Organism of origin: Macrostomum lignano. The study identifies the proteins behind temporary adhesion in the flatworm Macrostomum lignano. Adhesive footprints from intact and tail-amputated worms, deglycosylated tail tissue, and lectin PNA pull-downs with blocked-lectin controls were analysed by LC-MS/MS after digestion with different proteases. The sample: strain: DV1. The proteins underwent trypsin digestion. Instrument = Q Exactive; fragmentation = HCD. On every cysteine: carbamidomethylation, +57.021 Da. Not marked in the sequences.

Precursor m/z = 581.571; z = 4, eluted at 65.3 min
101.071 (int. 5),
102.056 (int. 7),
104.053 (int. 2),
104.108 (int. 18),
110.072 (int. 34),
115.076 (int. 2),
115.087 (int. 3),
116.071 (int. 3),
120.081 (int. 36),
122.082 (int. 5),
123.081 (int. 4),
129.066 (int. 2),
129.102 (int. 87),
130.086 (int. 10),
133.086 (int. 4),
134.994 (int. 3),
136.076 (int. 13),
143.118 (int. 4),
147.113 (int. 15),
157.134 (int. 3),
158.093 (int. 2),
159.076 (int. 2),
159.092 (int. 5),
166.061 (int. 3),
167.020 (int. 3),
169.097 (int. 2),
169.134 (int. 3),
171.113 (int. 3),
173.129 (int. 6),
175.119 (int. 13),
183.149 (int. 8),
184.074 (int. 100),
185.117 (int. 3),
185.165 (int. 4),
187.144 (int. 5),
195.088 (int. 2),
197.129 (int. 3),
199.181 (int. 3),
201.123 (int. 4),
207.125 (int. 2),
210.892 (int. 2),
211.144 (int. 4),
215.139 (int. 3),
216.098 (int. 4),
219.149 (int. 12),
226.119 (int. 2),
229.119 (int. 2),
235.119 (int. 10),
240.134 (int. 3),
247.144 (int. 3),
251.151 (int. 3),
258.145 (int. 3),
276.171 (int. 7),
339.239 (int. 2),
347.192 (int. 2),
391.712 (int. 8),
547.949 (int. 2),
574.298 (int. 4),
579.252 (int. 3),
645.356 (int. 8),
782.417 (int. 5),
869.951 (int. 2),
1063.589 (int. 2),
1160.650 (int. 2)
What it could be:
1) VFKPLPHTNEPPALHGIQAEK | 0.90
Modified residues: none
Calculated mass: 2322.2485 Da
Explained intensity: 47%
Residues whose order the peaks leave open: V1-F2, K3-L5, H7-E10, P12-L14, G16-Q18, A19-E20
Peak annotations:
101.071 (int. 5) [Imm-Q],
102.056 (int. 7) [Imm-E],
104.053 (int. 2) [unassigned],
104.108 (int. 18) [unassigned],
110.072 (int. 34) [Imm-H],
115.076 (int. 2) [unassigned],
115.087 (int. 3) [unassigned],
116.071 (int. 3) [unassigned],
120.081 (int. 36) [Imm-F],
122.082 (int. 5) [unassigned],
123.081 (int. 4) [unassigned],
129.066 (int. 2) [unassigned],
129.102 (int. 87) [y1-H2O],
130.086 (int. 10) [y1-NH3],
133.086 (int. 4) [unassigned],
134.994 (int. 3) [unassigned],
136.076 (int. 13) [unassigned],
143.118 (int. 4) [unassigned],
147.113 (int. 15) [y1],
157.134 (int. 3) [unassigned],
158.093 (int. 2) [unassigned],
159.076 (int. 2) [unassigned],
159.092 (int. 5) [unassigned],
166.061 (int. 3) [unassigned],
167.020 (int. 3) [unassigned],
169.097 (int. 2) [unassigned],
169.134 (int. 3) [unassigned],
171.113 (int. 3) [unassigned],
173.129 (int. 6) [unassigned],
175.119 (int. 13) [unassigned],
183.149 (int. 8) [unassigned],
184.074 (int. 100) [unassigned],
185.117 (int. 3) [unassigned],
185.165 (int. 4) [unassigned],
187.144 (int. 5) [unassigned],
195.088 (int. 2) [unassigned],
197.129 (int. 3) [unassigned],
199.181 (int. 3) [unassigned],
201.123 (int. 4) [unassigned],
207.125 (int. 2) [unassigned],
210.892 (int. 2) [unassigned],
211.144 (int. 4) [unassigned],
215.139 (int. 3) [unassigned],
216.098 (int. 4) [unassigned],
219.149 (int. 12) [a2],
226.119 (int. 2) [unassigned],
229.119 (int. 2) [unassigned],
235.119 (int. 10) [unassigned],
240.134 (int. 3) [unassigned],
247.144 (int. 3) [b2],
251.151 (int. 3) [unassigned],
258.145 (int. 3) [y2-H2O],
276.171 (int. 7) [unassigned],
339.239 (int. 2) [int. KPL],
347.192 (int. 2) [y3],
391.712 (int. 8) [y7++],
547.949 (int. 2) [y15+++],
574.298 (int. 4) [unassigned],
579.252 (int. 3) [int. PHTNE],
645.356 (int. 8) [y6],
782.417 (int. 5) [y7],
869.951 (int. 2) [y16++],
1063.589 (int. 2) [y10],
1160.650 (int. 2) [y11]